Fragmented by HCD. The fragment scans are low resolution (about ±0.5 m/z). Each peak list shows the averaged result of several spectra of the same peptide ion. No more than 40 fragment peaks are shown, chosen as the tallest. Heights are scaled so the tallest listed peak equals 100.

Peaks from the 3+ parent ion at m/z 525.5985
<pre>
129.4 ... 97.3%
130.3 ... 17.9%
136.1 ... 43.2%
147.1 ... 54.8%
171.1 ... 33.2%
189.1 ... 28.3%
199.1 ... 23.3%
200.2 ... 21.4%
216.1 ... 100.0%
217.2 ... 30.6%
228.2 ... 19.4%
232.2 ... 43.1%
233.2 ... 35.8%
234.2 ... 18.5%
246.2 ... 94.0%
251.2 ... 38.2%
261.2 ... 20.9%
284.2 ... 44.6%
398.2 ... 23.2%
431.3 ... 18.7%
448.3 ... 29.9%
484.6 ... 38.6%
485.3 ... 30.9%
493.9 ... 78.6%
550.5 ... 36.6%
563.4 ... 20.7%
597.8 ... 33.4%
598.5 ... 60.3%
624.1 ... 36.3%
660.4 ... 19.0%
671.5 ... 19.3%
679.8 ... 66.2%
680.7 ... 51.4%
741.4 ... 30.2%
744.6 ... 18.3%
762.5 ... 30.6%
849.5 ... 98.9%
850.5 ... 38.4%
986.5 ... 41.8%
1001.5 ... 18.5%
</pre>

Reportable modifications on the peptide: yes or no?
No modifications to list.

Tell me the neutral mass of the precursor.
In daltons, 1573.774, from (m/z − 1.00728) × 3.

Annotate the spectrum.
y1 (147.1), y2 (246.2), y4 (448.3), y5 (563.4), y7 (762.5), y8 (849.5), y9 (986.5), y9^2 (493.9), y10^2 (550.5), y11^2 (624.1), b2 (216.1), y2-18 (228.2), y4-17 (431.3), y12-18^2 (671.5), b2-17 (199.1), b7-18^2 (398.2), y8 13C (850.5)

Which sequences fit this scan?
#1 TNIFLHSAQDSDVK, probability 0.99

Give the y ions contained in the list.
y1, y2, y4, y5, y7, y8, y9, y10 and y11.

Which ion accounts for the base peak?
The peak at m/z 216.1 is assigned to b2, which represents the first 2 residues (TN), charge 1+.